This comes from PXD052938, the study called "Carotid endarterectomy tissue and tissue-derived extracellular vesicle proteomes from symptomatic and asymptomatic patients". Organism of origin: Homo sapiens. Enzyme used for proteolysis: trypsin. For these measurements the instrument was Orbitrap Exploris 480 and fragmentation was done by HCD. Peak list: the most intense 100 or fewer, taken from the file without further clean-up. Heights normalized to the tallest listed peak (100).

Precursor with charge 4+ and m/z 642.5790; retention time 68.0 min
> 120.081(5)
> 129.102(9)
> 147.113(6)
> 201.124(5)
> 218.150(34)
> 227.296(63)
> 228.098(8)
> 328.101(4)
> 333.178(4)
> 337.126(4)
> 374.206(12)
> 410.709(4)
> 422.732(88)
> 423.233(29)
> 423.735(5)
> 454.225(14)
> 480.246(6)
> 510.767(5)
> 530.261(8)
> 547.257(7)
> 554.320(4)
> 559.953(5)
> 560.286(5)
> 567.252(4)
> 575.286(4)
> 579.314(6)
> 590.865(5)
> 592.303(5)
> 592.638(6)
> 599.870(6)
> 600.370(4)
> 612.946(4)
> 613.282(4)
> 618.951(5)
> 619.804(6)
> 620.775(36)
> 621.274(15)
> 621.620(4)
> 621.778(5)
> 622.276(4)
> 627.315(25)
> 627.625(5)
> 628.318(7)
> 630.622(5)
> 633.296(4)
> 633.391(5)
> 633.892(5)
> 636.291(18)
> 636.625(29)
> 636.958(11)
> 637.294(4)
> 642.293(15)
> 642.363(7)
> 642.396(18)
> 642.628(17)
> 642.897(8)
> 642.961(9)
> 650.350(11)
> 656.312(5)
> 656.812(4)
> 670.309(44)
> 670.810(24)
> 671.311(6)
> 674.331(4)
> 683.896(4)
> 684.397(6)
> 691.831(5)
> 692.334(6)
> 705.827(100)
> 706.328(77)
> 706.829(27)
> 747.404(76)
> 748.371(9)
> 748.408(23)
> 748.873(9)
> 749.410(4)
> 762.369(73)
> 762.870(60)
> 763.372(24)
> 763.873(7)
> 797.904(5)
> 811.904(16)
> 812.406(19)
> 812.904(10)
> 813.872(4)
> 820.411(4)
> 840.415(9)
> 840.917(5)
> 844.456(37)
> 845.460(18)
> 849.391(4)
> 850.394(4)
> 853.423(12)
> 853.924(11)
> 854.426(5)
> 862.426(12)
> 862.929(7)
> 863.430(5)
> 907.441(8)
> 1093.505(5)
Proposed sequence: GDLSGHFEHLM(ox)VALVTPPAVFDAK (confident, 99%)
Mods: oxidation on M11; Molecular formula: C117H179N29O34S; Precursor error: -0.8 ppm; Explained intensity: 71%; Bond coverage: 15 of 23; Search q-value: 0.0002; Species: Homo sapiens; Precursor neutral mass: 2566.287 Da; Order not fixed by the main ion series: G1-H6, F7-L10
Ions assigned: 120.081 (imm. F), 129.102 (y1-H2O), 147.113 (y1), 201.124 (y2-NH3), 218.150 (y2), 333.178 (y3), 374.206 (y7²⁺), 422.732 (y8²⁺), 423.233 (y8²⁺ iso1), 423.735 (y8²⁺ iso2), 480.246 (y4), 530.261 (PAVFD internal), 547.257 (b10²⁺), 567.252 (b6), 575.286 (b16³⁺), 579.314 (y5), 620.775 (b11²⁺), 621.274 (b11²⁺ iso1), 621.778 (b11²⁺ iso2), 622.276 (b11²⁺ iso3), 627.315 (PPAVFD internal), 628.318 (PPAVFD internal iso1), 650.350 (y6), 670.309 (b12²⁺), 670.810 (b12²⁺ iso1), 671.311 (b12²⁺ iso2), 705.827 (b13²⁺), 706.328 (b13²⁺ iso1), 706.829 (b13²⁺ iso2), 747.404 (y7), 748.408 (y7 iso1), 749.410 (y7 iso2), 762.369 (b14²⁺), 762.870 (b14²⁺ iso1), 763.372 (b14²⁺ iso2), 763.873 (b14²⁺ iso3), 811.904 (b15²⁺), 812.406 (b15²⁺ iso1), 812.904 (b15²⁺ iso2), 844.456 (y8), 845.460 (y8 iso1), 853.423 (b16-H2O²⁺), 853.924 (b16-H2O²⁺ iso1), 854.426 (b16-H2O²⁺ iso2), 862.426 (b16²⁺), 862.929 (b16²⁺ iso1), 863.430 (b16²⁺ iso2), 1093.505 (b10)